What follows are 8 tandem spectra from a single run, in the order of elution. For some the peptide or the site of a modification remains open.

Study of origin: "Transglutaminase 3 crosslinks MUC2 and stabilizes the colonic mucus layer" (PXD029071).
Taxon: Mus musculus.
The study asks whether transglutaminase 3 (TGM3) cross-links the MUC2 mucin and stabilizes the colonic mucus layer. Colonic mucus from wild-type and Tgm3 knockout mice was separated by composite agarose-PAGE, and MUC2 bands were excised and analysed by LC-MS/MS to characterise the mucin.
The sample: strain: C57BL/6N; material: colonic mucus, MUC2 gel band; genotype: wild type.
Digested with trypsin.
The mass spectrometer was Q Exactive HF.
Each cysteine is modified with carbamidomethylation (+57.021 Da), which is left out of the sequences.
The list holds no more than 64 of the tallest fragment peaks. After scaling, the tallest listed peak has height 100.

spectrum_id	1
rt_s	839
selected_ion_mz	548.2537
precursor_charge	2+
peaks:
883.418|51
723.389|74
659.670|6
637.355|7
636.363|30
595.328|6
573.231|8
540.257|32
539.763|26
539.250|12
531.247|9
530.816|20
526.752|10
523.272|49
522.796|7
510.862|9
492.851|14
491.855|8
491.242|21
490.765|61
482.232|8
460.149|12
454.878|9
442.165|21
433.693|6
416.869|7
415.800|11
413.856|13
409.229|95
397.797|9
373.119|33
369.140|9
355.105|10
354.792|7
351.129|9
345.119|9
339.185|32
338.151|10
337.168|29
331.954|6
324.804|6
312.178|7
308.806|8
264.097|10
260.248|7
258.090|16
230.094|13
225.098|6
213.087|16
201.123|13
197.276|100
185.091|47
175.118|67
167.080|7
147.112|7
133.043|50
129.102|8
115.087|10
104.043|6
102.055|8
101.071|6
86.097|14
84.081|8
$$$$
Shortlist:
  DPCSLNPHR (prob. 99%)
Order not fixed by the main ion series: D1-P2
Labelled peaks:
86.097: imm L/I
133.043: imm C(cam)
175.118: y1
185.091: a2
201.123: internal SL
213.087: b2
230.094: internal PC-CO
258.090: internal PC
312.178: y2
345.119: a3
355.105: b3-H2O
373.119: b3
409.229: y3
433.693: y7-NH3 2+
460.149: b4
482.232: y8-NH3 2+
523.272: y4
539.250: p-H2O 2+
573.231: b5
636.363: y5
723.389: y6
883.418: y7

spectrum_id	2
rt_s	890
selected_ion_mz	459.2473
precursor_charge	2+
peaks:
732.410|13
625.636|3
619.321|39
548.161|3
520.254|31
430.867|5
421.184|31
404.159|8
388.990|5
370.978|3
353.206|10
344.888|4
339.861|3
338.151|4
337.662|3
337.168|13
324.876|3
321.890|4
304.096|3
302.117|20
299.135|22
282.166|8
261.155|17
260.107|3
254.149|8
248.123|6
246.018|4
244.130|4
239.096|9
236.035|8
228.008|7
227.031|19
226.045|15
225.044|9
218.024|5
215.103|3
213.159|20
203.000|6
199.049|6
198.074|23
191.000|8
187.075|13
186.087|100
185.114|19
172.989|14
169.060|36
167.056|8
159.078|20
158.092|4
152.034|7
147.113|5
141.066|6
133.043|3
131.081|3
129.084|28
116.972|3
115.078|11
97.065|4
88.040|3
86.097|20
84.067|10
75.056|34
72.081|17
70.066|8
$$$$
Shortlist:
  GQIVVCNK (prob. 99%)
Order not fixed by the main ion series: G1-Q2
Labelled peaks:
72.081: imm V
86.097: imm L/I
133.043: imm C(cam)
147.113: y1
158.092: a2
169.060: b2-NH3
186.087: b2
213.159: internal IV
244.130: y2-NH3
260.107: internal VC
261.155: y2
404.159: y3-NH3
421.184: y3
520.254: y4
619.321: y5
732.410: y6

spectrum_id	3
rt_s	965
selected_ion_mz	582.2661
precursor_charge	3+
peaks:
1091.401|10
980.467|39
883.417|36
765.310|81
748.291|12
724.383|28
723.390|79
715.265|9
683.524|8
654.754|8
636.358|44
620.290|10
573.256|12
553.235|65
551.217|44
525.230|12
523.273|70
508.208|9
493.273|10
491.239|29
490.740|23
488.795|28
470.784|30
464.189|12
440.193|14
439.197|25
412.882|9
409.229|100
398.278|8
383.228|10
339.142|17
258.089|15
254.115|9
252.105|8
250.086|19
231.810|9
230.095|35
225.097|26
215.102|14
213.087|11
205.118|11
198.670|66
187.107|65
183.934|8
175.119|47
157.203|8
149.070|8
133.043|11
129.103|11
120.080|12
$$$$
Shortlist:
  DVSHNPDPCSLNPHR (prob. 99%)
Order not fixed by the main ion series: D1-V2, S3-H4, P6-D7, P13-H14
Labelled peaks:
133.043: imm C(cam)
175.119: y1
187.107: a2
205.118: y3 2+
213.087: internal PD
215.102: b2
225.097: internal SH
230.095: internal PC-CO
258.089: internal PC
339.142: internal SHN
409.229: y3
439.197: b4
464.189: internal HNPD
490.740: y8 2+
523.273: y4
553.235: b5
636.358: y5
723.390: y6
748.291: b7-NH3
765.310: b7
883.417: y7
980.467: y8

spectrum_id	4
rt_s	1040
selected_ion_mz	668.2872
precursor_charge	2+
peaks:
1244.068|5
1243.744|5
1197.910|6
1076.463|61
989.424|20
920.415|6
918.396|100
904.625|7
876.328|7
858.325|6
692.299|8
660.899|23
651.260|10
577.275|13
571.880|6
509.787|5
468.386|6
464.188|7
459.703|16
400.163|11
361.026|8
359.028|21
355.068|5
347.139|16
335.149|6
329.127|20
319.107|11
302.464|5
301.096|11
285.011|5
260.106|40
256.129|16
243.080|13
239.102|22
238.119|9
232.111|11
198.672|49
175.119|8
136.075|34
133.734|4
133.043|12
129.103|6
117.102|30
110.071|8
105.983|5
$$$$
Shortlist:
  VCSAPEDIECR (prob. 99%)
Order not fixed by the main ion series: V1-C2, P5-E6
Labelled peaks:
133.043: imm C(cam)
175.119: y1
232.111: a2
238.119: internal SAP-H2O
256.129: internal SAP
260.106: b2
301.096: internal CSA-H2O
319.107: internal CSA
329.127: b3-H2O
335.149: y2
347.139: b3
400.163: b4-H2O
459.703: y7 2+
464.188: y3
577.275: y4
692.299: y5
918.396: y7
989.424: y8
1076.463: y9

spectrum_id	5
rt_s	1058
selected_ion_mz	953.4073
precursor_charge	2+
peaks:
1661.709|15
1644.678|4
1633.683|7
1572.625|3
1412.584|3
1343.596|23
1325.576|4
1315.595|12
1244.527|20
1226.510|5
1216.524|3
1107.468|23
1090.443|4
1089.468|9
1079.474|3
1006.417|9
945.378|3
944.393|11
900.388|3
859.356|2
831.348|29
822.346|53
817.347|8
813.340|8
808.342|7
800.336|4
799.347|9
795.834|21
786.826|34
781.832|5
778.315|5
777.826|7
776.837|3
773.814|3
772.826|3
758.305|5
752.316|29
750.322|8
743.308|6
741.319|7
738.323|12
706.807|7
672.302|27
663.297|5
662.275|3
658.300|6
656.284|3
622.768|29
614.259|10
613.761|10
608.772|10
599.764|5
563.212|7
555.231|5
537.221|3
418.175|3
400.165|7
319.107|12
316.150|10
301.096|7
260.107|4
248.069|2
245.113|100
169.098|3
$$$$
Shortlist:
  ENGGDRETFTHVCSAPE (prob. 99%)
Order not fixed by the main ion series: E1-E7, P16-E17
Labelled peaks:
169.098: internal AP
245.113: y2
248.069: internal CS
260.107: internal VC
301.096: internal CSA-H2O
316.150: y3
319.107: internal CSA
418.175: internal VCSA
563.212: y5
613.761: b11-H2O 2+
614.259: b11-NH3 2+
622.768: b11 2+
662.275: y6
663.297: b12-H2O 2+
672.302: b12 2+
743.308: b13-H2O 2+
752.316: b13 2+
758.305: b7
786.826: b14-H2O 2+
795.834: b14 2+
799.347: y7
822.346: b15-H2O 2+
831.348: b15 2+
859.356: b8
900.388: y8
944.393: p-H2O 2+
1006.417: b9
1079.474: a10
1089.468: b10-H2O
1090.443: b10-NH3
1107.468: b10
1226.510: b11-H2O
1244.527: b11
1315.595: a12
1325.576: b12-H2O
1343.596: b12
1644.678: b15-NH3
1661.709: b15

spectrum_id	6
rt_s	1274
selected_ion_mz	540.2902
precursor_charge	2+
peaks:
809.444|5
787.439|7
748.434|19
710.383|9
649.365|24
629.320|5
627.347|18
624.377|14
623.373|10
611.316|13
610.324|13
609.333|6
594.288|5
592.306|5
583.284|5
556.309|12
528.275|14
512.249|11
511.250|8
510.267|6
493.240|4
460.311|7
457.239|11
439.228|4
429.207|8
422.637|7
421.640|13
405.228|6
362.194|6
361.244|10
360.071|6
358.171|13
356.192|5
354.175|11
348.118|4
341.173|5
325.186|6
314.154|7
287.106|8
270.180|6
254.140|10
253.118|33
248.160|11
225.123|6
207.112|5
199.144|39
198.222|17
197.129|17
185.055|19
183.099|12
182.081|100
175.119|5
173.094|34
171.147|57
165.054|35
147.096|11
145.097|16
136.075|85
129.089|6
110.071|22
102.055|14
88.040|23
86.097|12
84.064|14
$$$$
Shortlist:
  GHHVPYITR (prob. 50%)
Labelled peaks:
86.097: imm L/I
110.071: imm H
136.075: imm Y
175.119: y1
325.186: y5 2+
649.365: y5
748.434: y6

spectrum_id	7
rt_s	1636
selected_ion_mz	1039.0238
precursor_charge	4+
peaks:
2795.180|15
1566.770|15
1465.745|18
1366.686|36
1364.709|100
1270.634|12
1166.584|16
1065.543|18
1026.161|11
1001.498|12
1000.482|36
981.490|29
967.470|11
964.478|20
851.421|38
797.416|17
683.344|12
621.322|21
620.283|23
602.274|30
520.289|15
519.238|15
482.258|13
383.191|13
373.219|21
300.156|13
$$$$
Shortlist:
  STTTQTPSPVPTTTVTSTPTPTIGETTTPTTTITETFTPR selected as M+2 (prob. 90%)
Order not fixed by the main ion series: S1-Q5, P7-V10, P11-T26, P29-T30, T32-I33, T34-E35, T38-R40
Labelled peaks:
300.156: internal PTT
373.219: y3
383.191: internal TPSP
519.238: b5
520.289: y4
602.274: b6-H2O
620.283: b6
621.322: y5
851.421: y7
1000.482: b10
1065.543: y9
1166.584: y10
1364.709: y12
1465.745: y13
1566.770: y14

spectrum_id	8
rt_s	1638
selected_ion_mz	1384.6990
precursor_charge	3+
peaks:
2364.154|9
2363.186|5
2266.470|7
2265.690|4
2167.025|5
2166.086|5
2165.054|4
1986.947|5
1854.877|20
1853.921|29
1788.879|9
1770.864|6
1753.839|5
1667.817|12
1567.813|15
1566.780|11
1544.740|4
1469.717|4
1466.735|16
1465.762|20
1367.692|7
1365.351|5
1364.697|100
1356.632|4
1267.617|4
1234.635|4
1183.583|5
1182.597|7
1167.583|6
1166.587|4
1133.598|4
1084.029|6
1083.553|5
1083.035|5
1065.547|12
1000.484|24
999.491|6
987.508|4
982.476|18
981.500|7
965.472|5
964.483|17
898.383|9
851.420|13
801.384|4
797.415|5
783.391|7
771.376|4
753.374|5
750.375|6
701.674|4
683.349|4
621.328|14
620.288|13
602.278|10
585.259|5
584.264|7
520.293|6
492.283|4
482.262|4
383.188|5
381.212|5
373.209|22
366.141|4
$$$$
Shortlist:
  STTTQTPSPVPTTTVTSTPTPTIGETTTPTTTITETFTPR selected as M+1 (prob. 90%)
Order not fixed by the main ion series: S1-T6, P7-V10, P11-T18, P21-I23, G24-E25, P29-T30, T32-I33, F37-R40
Labelled peaks:
381.212: internal PSPV
383.188: internal TPSP
520.293: y4
602.278: b6-H2O
620.288: b6
621.328: y5
750.375: y6
851.420: y7
982.476: b10-H2O
1000.484: b10
1065.547: y9
1083.035: y20 2+
1133.598: y21 2+
1166.587: y10
1167.583: y10 iso1
1267.617: y24-NH3 2+
1364.697: y12
1367.692: y26-NH3 2+
1465.762: y13
1566.780: y14
1567.813: y30-NH3 2+
1667.817: y15
1770.864: b18-H2O
1788.879: b18
1853.921: y17
1986.947: b20
2165.054: y20
2167.025: b22-H2O
2363.186: y22